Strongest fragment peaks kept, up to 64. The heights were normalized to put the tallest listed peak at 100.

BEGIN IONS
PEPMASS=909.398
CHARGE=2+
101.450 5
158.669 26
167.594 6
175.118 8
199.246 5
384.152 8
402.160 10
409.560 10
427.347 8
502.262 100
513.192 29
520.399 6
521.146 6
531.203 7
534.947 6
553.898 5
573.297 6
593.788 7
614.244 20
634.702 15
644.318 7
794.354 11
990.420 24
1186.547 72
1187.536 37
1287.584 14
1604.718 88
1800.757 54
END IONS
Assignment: [+42.0106]-SGGGTETPVGC[+57.0215]EAAPGGGSK
Assignment confidence: probable
Other candidates: none
Elemental formula: C72H116N22O31S; Calculated mass: 1816.7898 Da; Bond coverage: 6 of 19; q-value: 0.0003; From protein: Biogenesis of lysosome-related organelles complex 1 subunit 5 (BLOC1S5, Q8TDH9); Residues: 2-21; Taxon: Homo sapiens; Observed mass: 1816.781 Da
Annotation: 384.15 = b5-H2O; 402.16 = b5; 502.26 = y6; 513.19 = b6-H2O; 531.20 = b6; 573.30 = y7; 593.79 = y13++; 614.24 = b7-H2O; 990.42 = y11; 1186.55 = y13; 1287.58 = y14

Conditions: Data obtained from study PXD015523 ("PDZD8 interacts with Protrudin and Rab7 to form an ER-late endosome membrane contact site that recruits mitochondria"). Taxon: Homo sapiens. Sample conditions: strain: HCT116; material: cells; treatment: DSP crosslinking; extract: immunoprecipitation, on-bead tryptic digest. Protease used: trypsin. The instrument used was Q Exactive Plus. The peak lists were processed by MaxQuant, which moves fragments of known charge to their 1+ m/z.